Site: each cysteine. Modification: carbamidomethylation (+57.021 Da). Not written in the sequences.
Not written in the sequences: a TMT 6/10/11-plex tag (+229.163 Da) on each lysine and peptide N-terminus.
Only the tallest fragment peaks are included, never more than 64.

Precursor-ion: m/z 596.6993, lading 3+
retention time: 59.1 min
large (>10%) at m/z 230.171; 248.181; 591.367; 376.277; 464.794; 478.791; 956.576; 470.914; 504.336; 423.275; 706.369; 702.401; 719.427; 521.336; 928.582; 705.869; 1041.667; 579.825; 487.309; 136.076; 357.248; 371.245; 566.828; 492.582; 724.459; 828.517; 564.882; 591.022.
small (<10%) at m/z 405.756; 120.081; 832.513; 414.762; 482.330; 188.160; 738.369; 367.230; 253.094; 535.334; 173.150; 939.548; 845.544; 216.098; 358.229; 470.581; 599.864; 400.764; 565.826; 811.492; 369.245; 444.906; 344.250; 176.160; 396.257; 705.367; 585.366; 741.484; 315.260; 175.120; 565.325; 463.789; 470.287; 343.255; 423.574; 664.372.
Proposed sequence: RLLESQLQSQK
Confidence: 99%
Alternative assignments: none close
Modified residues: only the fixed ones
Calculated monoisotopic mass: 1787.0671 Da
Mass error: +5.0 ppm
Cleavages seen: 7 of 10
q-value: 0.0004
Taxon: Mus musculus
Peptide ends: one end was not made by the enzyme
Order taken from the database: R1-E4
Peak assignments:
m/z 230.171: whole tag
m/z 591.367: y3
m/z 376.277: y1
m/z 478.791: b6++
m/z 956.576: b6
m/z 504.336: y2
m/z 702.401: y4-NH3
m/z 719.427: y4
m/z 928.582: a6
m/z 579.825: y8-H2O++
m/z 487.309: y2-NH3
m/z 371.245: b4++
m/z 724.459: b4-NH3
m/z 828.517: b5
m/z 591.022: precursor-NH3+++
m/z 405.756: b5-H2O++
m/z 832.513: y5
m/z 414.762: b5++
m/z 482.330: b2-NH3
m/z 535.334: b7++
m/z 939.548: b6-NH3
m/z 811.492: b5-NH3
m/z 741.484: b4

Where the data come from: Sample organism: Mus musculus. Sample details: material: spinal cord, Triton X-100 insoluble fraction; extract: 0.5% Triton X-100 insoluble fraction. Cleaved with trypsin. MS instrument: Orbitrap Fusion Lumos.